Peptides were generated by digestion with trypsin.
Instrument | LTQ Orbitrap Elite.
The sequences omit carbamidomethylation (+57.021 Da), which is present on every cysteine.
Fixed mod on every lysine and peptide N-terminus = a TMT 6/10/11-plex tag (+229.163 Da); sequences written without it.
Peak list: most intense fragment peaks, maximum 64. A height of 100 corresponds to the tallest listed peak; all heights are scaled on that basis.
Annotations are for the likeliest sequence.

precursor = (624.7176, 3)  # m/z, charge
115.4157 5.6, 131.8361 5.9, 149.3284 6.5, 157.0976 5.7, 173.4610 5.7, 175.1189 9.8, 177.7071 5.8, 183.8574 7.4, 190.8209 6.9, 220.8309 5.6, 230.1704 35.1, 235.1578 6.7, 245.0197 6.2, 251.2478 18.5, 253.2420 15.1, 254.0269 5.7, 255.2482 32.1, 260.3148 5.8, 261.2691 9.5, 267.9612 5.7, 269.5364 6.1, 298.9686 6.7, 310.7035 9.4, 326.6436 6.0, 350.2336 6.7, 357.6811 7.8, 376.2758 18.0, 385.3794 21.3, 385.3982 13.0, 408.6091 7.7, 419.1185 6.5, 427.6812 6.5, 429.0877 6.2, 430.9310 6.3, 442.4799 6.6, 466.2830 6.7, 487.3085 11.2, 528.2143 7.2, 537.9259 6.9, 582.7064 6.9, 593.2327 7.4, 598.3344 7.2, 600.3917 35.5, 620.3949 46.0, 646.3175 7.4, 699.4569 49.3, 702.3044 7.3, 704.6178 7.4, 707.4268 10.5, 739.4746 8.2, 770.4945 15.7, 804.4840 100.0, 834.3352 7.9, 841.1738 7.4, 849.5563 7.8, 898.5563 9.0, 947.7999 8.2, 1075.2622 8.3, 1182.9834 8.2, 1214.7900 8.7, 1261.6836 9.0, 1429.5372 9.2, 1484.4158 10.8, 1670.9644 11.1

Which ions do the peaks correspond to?
ion	m/z
y1+	376.28
y3+	620.39
y3++	310.70
y4+	707.43
y5+	804.48
b3+	487.31
b4+	600.39
b5+	699.46
b6+	770.49
b8+	898.56
intact tag	230.17

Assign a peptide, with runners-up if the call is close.
ISGLVAAGAVPSPFK
Conf.: 99%
Alternative assignments: -

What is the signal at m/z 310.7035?
The peak at m/z 310.7035 comes from y3++, that is, the last 3 residues (PFK), charge 2+.

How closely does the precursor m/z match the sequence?
Referenced to the computed m/z of 624.7168, the error is +1.3 ppm.

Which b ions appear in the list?
b3, b4, b5, b6 and b8.

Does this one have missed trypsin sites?
Missed cleavages: none.